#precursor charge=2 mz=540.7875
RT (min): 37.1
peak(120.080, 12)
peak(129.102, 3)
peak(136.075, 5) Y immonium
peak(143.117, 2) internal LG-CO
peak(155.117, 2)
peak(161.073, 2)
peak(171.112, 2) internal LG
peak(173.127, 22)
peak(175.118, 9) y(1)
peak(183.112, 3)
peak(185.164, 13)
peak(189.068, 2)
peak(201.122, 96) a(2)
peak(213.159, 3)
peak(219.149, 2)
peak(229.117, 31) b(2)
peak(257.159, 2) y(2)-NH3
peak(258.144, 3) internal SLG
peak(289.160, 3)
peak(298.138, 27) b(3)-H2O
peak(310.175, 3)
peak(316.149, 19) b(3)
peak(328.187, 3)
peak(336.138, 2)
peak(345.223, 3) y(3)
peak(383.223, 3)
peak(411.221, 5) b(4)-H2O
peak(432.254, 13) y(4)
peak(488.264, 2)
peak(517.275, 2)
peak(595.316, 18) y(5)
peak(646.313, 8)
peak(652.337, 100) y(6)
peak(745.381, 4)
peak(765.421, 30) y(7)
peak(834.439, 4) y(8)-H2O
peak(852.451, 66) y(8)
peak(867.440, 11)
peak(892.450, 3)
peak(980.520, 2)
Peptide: DLSLGYSAVR - near certain, 99%
PTMs: none
Elemental formula: C47H77N13O16
Mass error: -0.6 ppm
Share of listed intensity explained: 80%
Backbone bonds with an ion: 7 of 9
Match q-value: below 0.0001
Taxon: Caenorhabditis elegans
Measured neutral mass: 1079.560 Da
Order not shown by the fragments: D1-L2, A8-V9

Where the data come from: The sample under study is from Caenorhabditis elegans. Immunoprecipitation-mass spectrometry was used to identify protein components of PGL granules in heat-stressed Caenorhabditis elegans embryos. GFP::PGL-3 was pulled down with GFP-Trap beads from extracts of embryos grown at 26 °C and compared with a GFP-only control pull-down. Sample details: material: embryos; treatment: heat stress (26 °C); extract: GFP-Trap immunoprecipitation. The enzyme used for digestion was trypsin. Mass spectrometer Orbitrap Exploris 480, fragmentation HCD.